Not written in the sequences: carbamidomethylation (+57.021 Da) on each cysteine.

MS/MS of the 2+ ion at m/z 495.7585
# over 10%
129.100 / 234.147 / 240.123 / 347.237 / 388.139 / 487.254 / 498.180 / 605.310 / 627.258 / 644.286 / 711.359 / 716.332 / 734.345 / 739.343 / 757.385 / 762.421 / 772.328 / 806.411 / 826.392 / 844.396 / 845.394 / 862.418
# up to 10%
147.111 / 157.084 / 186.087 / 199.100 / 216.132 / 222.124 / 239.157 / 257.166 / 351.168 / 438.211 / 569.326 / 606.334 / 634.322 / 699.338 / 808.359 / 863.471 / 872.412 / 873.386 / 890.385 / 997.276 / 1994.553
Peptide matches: {"KQEEELSK": "secure, 99%"}
Modified residues: none
Calculated mass: 989.5029 Da
Precursor mass error: -0.5 ppm
Explained intensity: 66%
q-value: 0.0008
Measured neutral mass: 989.502 Da
Order not shown by the fragments: none
Peak labels: [(862.418, "y7"), (734.345, "y6"), (487.254, "precursor-NH3^2"), (845.394, "y7-NH3"), (129.100, "y1-H2O"), (234.147, "y2"), (844.396, "b7"), (826.392, "b7-H2O"), (739.343, "b6-H2O"), (716.332, "y6-H2O"), (757.385, "b6"), (605.310, "y5"), (644.286, "b5"), (627.258, "b5-NH3"), (147.111, "y1"), (216.132, "y2-H2O")]

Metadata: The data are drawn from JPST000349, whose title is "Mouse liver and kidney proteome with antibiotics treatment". Species sampled: Mus musculus. The study asks how dysbiosis (altered gut flora, for example after antibiotic treatment) changes protein levels in mouse liver and kidney, focusing on drug-metabolizing enzymes and transporters relevant to pharmacokinetics. The digestion used trypsin. MS/MS acquired on TripleTOF 5600.